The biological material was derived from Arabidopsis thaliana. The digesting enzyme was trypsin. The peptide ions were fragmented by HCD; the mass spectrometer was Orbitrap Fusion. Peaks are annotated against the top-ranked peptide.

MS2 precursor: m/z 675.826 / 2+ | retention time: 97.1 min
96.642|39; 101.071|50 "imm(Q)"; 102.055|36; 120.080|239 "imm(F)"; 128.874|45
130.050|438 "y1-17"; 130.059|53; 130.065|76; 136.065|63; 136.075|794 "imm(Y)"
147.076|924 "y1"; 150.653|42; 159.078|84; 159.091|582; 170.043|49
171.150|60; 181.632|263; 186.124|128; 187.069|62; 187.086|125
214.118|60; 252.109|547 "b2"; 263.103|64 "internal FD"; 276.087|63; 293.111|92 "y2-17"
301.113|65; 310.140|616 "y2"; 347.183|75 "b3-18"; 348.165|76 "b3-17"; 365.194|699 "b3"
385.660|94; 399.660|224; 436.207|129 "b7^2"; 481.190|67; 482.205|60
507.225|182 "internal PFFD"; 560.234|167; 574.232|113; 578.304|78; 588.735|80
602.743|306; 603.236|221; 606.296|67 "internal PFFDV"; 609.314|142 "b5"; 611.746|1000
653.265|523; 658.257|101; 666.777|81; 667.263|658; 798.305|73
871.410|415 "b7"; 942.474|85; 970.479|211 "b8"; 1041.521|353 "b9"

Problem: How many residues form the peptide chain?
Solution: The peptide is 11 residues long.

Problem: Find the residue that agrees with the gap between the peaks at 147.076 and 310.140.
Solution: The gap amounts to 163.064; the matching residue is tyrosine (Y) at residue mass 163.063.

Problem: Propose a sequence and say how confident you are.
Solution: NHIPFFDVAYQ
Reliability: confident

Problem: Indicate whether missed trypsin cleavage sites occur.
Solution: The peptide contains none.

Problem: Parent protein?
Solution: Aspartate aminotransferase, chloroplastic (ASP5, P46248), residues 256 to 266; it is shared, with other genes numbering 3.